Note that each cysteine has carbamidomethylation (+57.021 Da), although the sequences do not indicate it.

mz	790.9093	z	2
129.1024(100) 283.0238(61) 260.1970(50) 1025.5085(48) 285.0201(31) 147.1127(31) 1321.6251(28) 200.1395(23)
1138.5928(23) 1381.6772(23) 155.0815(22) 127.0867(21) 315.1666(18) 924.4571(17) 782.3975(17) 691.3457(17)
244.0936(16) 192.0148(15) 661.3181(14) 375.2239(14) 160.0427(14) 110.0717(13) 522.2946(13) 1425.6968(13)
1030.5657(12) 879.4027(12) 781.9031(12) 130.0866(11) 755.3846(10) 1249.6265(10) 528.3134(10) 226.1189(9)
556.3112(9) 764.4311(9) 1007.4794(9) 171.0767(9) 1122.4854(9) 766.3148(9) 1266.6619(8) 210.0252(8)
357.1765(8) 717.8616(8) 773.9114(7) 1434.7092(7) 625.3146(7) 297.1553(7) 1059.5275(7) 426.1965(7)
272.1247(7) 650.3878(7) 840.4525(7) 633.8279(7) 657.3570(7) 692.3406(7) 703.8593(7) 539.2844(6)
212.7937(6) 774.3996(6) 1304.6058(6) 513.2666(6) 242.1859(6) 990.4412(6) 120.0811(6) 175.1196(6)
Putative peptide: AKDQLTCNKFDLK [confident]
Mods: only the fixed ones; Precursor error: +0.8 ppm; Share of listed intensity explained: 65%; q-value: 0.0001; Source protein: Complement C3 (C3, P01024); Residues: 1352-1364; Measured neutral mass: 1579.804 Da; Order not fixed by the main ion series: none
Matched peaks:
147.1127 → y1
260.1970 → y2
375.2239 → y3
522.2946 → y4
650.3878 → y5
764.4311 → y6
924.4571 → y7
1025.5085 → y8
1138.5928 → y9
1266.6619 → y10
633.8279 → y10(2+)
1381.6772 → y11
691.3457 → y11(2+)
755.3846 → y12(2+)
200.1395 → b2
315.1666 → b3
556.3112 → b5
657.3570 → b6
1059.5275 → b9
1321.6251 → b11
661.3181 → b11(2+)
1434.7092 → b12
717.8616 → b12(2+)
129.1024 → y1-H2O
130.0866 → y1-NH3
242.1859 → y2-H2O
1249.6265 → y10-NH3
625.3146 → y10-NH3(2+)
297.1553 → b3-H2O
426.1965 → b4-NH3
539.2844 → b5-NH3
1304.6058 → b11-NH3
528.3134 → a5
781.9031 → precursor-H2O(2+)
782.3975 → precursor-NH3(2+)
244.0936 → internal DQ
357.1765 → internal DQL
120.0811 → immonium F

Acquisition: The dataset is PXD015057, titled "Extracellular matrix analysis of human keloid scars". The sample was obtained from Homo sapiens. The sample: material: dermis (de-epithelialized skin); extract: 0.5 M sodium chloride (loosely bound ECM fraction). Digested with trypsin. Instrument used: Q Exactive.